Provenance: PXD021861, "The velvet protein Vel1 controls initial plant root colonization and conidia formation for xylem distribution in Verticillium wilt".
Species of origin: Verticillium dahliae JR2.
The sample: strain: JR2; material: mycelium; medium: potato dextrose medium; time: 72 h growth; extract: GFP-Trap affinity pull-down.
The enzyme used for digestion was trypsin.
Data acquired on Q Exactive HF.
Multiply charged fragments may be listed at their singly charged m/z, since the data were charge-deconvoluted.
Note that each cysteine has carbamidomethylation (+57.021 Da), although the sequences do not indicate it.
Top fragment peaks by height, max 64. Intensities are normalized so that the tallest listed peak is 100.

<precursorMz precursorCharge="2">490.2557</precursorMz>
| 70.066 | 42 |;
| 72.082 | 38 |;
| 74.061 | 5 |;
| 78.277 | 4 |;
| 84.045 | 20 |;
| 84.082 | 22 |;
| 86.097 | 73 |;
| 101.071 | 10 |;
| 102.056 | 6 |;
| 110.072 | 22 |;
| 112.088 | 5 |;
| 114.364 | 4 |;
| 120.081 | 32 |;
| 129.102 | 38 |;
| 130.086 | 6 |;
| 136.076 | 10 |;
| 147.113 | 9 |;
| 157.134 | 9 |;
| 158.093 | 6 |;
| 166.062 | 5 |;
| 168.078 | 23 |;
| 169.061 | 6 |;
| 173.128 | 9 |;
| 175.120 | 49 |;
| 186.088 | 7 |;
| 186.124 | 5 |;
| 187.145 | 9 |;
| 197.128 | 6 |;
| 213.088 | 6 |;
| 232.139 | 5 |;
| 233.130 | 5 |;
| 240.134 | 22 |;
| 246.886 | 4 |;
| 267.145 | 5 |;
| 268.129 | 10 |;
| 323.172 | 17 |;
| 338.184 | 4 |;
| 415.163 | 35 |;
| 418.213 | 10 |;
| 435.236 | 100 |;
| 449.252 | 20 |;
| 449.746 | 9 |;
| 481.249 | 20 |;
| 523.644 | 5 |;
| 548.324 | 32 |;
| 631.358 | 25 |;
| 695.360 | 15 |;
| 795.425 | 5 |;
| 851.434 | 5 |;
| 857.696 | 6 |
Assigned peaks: [(70.07, "P immonium"), (72.08, "V immonium"), (84.05, "Q-NH3 immonium"), (86.10, "L/I immonium"), (101.07, "a1"), (112.09, "R-NH3 immonium"), (136.08, "Y immonium"), (158.09, "a2"), (168.08, "b2-H2O"), (169.06, "b2-NH3"), (175.12, "y1"), (186.09, "b2"), (267.15, "b3-H2O"), (268.13, "b3-NH3"), (338.18, "y2"), (415.16, "b4-NH3"), (418.21, "y3-NH3"), (435.24, "y3"), (481.25, "prec-H2O²⁺"), (548.32, "y4"), (631.36, "y5-CH4SO"), (695.36, "y5")]
Putative peptide: QGVM[+15.9949]LPYR
Probability correct: 99%
PTMs: oxidation on M4
Monoisotopic mass: 978.4957 Da
Precursor error: +1.2 ppm
Intensity explained: 64%
Backbone bonds with an ion: 6 of 7
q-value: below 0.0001
Protein match: 40S ribosomal protein S6 (BJF96_g298, A0A366NXJ3)
Protein's organism: Verticillium dahliae